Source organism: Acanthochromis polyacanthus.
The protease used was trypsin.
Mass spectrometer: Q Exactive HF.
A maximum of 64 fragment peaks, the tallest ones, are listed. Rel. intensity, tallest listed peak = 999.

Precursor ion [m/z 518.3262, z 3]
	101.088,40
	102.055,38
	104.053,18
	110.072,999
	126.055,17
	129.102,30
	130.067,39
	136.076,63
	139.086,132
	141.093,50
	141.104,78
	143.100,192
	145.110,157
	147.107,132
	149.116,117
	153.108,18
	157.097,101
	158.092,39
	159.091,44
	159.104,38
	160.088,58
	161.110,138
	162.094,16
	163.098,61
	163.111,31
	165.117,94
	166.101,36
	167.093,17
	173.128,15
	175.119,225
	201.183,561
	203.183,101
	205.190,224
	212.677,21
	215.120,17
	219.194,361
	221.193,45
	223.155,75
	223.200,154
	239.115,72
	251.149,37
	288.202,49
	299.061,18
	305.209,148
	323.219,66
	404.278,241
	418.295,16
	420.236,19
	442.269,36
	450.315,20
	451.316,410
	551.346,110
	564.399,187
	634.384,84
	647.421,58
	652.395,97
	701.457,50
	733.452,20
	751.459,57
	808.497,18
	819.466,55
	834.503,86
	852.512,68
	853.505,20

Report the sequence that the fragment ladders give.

Charge 3+ and m/z 518.3262 put the neutral mass of the precursor at 1551.957 Da.

y series from the C-terminal end, starting value H2O + H+ (19.018):
y1 451.316: +432.298 = K(+304.21)
y2 564.399: +113.083 = L/I
y3 701.457: +137.058 = H
Spacing between the final y ion and MH+: 851.51 = residues left unassigned

b ladder, read from the N-terminal end, beginning with a proton (1.007):
b1 404.278: +403.271 = V with the terminal +304.21
b2 551.346: +147.068 = F
b3 652.395: +101.049 = T
b4 751.459: +99.064 = V
b5 852.512: +101.053 = T
What is left from the last b ion to MH+ less water: 682.44 = residues left unassigned

The assignment is (+304.21)-VFTVTHIK(+304.21), and calculation gives its mass as 1551.960 Da. The steps do not tell L from I, so the letters chosen there are not shown by the ladders.

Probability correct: 99%
Ions assigned: [(110.07, "Imm-H"), (305.21, "intact tag"), (404.28, "b1+"), (451.32, "y1+"), (551.35, "b2+"), (564.40, "y2+"), (634.38, "b3-H2O+"), (652.40, "b3+"), (701.46, "y3+"), (733.45, "b4-H2O+"), (751.46, "b4+"), (834.50, "b5-H2O+"), (852.51, "b5+")]